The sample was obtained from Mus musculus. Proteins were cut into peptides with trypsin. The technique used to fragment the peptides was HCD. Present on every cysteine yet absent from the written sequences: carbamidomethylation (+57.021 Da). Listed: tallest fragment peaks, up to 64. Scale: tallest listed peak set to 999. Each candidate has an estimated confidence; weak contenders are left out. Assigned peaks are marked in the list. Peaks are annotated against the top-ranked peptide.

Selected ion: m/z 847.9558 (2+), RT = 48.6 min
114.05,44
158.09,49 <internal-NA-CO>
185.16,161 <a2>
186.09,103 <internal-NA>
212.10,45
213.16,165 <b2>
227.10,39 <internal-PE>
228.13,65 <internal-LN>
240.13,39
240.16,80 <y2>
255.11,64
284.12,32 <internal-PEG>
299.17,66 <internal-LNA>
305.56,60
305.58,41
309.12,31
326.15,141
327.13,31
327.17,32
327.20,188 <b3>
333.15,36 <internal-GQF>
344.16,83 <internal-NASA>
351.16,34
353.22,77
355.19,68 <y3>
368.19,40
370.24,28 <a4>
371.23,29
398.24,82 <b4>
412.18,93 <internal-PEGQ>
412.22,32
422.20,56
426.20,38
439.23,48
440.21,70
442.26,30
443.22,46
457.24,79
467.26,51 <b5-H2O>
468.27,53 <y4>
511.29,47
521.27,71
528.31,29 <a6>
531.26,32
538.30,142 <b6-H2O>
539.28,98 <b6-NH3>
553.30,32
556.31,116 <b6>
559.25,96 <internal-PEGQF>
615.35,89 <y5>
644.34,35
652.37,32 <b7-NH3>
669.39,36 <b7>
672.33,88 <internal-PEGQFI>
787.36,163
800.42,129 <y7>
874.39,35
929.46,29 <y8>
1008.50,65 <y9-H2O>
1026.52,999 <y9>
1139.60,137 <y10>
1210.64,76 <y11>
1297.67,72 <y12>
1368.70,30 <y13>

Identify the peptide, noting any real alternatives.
{"VLNASAIPEGQFIDSK(+6)": "near certain, 99%"}

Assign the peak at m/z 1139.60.
Peak m/z 1139.60 -> y10: the last 10 residues (IPEGQFIDSK), charge 1+.

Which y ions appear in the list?
y2, y3, y4, y5, y7, y8, y9, y10, y11, y12 and y13.

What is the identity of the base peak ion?
The annotation at m/z 1026.52 is y9, which stands for the last 9 residues (PEGQFIDSK), charge 1+.

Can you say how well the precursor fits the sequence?
By calculation the m/z is 847.9564, which means an error of -0.7 ppm.